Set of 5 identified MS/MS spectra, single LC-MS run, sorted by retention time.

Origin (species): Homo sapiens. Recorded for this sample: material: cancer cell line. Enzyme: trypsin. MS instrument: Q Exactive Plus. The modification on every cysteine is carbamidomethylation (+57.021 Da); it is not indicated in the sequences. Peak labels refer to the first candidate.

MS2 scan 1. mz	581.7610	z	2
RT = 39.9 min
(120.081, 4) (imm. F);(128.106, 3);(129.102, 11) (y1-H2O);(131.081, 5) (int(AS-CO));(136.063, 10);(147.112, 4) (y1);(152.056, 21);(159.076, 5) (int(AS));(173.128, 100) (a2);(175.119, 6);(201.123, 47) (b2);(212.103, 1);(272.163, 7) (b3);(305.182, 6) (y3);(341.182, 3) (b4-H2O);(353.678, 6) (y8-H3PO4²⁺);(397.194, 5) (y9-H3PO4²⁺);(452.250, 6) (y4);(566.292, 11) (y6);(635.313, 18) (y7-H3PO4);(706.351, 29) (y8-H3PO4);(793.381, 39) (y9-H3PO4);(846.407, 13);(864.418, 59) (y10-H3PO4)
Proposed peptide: SLASAS(+79.97)GGFGTK, 99%
Mods: phosphorylation on S6; Mass error: +0.6 ppm

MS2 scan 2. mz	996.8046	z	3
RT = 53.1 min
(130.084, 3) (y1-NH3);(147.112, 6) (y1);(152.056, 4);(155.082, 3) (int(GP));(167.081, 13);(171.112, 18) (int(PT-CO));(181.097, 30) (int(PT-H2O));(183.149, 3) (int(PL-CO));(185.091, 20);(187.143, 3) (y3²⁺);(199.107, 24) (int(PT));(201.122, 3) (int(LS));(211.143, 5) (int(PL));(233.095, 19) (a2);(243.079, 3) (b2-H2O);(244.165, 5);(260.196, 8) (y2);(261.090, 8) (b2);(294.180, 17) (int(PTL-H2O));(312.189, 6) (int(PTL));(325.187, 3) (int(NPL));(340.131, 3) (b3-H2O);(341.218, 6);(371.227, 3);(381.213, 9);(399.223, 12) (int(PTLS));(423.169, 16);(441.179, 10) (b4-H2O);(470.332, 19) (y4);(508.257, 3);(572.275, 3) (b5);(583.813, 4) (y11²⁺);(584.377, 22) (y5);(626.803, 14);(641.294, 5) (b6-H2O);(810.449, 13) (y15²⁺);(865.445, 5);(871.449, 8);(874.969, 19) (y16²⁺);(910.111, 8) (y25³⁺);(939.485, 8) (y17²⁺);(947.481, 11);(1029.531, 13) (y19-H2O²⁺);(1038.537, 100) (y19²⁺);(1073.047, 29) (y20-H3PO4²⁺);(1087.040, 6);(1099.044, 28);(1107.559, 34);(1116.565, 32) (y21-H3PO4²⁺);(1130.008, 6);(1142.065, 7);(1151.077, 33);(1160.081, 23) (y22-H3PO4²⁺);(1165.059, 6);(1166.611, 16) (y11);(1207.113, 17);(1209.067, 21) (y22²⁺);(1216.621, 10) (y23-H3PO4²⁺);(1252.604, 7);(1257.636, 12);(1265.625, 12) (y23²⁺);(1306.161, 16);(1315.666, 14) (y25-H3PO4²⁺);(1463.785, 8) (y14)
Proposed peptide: EMPTLSSS(+79.97)PTEERPTVGPGQQDNPLLK, 95%
Mods: phosphorylation on S8; Mass error: -0.9 ppm

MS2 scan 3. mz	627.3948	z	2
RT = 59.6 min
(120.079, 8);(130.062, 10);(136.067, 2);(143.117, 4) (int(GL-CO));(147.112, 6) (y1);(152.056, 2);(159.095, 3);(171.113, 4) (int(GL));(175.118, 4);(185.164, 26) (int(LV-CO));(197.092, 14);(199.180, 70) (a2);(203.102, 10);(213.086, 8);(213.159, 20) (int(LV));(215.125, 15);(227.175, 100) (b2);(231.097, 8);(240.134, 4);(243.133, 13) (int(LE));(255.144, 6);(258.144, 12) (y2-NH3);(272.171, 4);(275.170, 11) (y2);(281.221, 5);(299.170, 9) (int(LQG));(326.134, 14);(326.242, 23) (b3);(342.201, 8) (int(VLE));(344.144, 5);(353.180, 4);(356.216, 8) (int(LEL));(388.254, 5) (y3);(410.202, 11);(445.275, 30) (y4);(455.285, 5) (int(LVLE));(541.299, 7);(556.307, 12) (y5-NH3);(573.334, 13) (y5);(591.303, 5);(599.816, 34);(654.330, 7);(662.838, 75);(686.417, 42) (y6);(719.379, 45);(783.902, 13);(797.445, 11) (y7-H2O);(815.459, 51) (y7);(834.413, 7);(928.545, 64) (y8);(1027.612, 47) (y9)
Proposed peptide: LLVLELQGLQK, 99%
Mods: none; Mass error: -0.3 ppm; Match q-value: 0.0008

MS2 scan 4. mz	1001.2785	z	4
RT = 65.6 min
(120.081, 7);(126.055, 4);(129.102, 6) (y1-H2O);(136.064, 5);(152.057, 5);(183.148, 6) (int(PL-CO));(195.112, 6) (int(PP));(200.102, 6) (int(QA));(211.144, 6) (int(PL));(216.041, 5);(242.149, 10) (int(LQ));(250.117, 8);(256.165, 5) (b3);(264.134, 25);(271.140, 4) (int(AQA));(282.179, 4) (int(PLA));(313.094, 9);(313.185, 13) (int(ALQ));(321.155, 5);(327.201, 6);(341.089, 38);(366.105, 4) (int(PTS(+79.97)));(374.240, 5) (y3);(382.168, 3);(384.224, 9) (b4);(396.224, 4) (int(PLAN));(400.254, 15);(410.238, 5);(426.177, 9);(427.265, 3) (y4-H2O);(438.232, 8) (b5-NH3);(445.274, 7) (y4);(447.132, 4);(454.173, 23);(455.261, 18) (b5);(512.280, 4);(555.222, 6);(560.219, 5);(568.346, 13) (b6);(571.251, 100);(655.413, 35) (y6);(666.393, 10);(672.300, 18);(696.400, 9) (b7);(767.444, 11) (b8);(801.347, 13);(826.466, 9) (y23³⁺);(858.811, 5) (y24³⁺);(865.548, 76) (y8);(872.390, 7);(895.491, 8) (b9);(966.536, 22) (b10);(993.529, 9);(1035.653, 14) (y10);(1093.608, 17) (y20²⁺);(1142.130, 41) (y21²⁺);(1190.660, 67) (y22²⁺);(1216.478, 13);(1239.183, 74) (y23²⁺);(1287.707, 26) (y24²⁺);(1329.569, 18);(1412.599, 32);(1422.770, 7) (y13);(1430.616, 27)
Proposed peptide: AALQALQAQAPTS(+79.97)PPPPPPPLKAEQEEEGLPLPLANIK, 85%; alternatively AALQALQAQAPT(+79.97)SPPPPPPPLKAEQEEEGLPLPLANIK, 10%
Too few site-determining ions to place the modification firmly.
Mods: phosphorylation on S13; Mass error: -1.6 ppm

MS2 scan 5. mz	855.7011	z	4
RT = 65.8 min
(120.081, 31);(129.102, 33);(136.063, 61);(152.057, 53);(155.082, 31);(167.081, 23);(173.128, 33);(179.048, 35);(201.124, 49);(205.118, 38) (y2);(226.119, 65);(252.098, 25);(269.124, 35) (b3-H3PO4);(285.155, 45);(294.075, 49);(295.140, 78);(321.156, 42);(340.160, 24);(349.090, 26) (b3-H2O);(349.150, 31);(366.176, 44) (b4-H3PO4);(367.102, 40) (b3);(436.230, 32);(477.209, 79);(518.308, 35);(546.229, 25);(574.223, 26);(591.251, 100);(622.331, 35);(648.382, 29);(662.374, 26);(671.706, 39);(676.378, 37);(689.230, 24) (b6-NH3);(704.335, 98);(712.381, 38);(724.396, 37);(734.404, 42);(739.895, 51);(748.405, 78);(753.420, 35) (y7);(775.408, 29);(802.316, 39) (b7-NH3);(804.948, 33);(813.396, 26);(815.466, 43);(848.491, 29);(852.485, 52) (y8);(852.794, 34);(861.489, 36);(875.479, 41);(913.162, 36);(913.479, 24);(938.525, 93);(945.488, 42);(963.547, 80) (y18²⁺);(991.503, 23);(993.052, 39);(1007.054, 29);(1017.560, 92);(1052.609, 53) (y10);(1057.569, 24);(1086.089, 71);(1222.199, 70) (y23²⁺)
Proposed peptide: QAS(+79.97)PQNLGTPGLLHPQTSPLLHSLVGQHILSV, 90%
Mods: phosphorylation on S3; Mass error: -0.3 ppm; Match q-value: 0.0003